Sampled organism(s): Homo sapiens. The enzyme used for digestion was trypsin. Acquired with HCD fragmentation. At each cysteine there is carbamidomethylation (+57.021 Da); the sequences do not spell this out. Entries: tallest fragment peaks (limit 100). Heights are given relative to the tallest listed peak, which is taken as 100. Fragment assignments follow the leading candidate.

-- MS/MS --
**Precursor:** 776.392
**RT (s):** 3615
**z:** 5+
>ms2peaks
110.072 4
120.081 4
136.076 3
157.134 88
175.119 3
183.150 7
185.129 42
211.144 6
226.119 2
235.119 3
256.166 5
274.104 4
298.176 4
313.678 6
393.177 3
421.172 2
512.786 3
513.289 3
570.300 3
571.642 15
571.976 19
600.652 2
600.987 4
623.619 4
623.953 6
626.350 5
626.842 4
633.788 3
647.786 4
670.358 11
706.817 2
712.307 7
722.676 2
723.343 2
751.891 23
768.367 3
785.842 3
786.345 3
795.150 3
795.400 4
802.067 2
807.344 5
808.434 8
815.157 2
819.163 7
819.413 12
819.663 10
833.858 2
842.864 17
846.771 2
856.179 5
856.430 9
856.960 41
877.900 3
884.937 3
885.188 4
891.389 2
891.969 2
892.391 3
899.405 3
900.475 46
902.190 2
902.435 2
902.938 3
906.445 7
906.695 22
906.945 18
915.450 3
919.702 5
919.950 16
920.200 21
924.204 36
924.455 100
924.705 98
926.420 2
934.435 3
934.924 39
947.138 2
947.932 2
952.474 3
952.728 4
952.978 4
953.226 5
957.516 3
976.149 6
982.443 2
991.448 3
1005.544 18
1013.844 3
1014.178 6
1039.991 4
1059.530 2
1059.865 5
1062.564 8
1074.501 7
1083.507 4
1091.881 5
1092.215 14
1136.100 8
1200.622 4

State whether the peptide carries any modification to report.
Negative.

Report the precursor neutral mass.
Using (m/z − 1.00728) × 5, the mass is 3876.924 Da.

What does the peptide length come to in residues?
35 residues in total.

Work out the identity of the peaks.
y1 (175.12); y5 (626.35); y5^2 (313.68); y9^2 (512.79); y10^2 (570.30); y11^2 (626.84); y12^2 (670.36); y13^2 (751.89); y14^2 (808.43); y15^2 (856.96); y15^3 (571.64); y16^2 (900.48); y16^3 (600.65); y18^2 (1005.54); y19^2 (1062.56); y20^2 (1136.10); y21^2 (1200.62); y25^3 (947.14); y26^3 (976.15); y27^3 (1013.84); y28^3 (1059.53); y29^3 (1091.88); b2 (185.13); b3 (256.17); b16^2 (877.90); b17^2 (934.92); b17^3 (623.62); b19^2 (1039.99); b20^2 (1083.51); b20^3 (722.68); y16-17^2 (891.97); b20-18^2 (1074.50); a2 (157.13); PL-28 internal (183.15); PL internal (211.14); PH internal (235.12); ASD internal (274.10); PLS internal (298.18); ASDF internal (421.17); imm H (110.07); imm F (120.08); imm Y (136.08); y9^2+i (513.29); y15^3+i (571.98); y16^3+i (600.99); b17^3+i (623.95); y27^3+i (1014.18); y28^3+i (1059.87); y29^3+i (1092.22)

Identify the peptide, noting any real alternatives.
1. ALASDFPHISACAHEFNPLSPLYSLDVLADASHRR (0.99)

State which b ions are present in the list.
b2, b3, b16, b17, b19 and b20.

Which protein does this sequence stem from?
G patch domain-containing protein 2-like (GPATCH2L, Q9NWQ4), residues 355 to 389.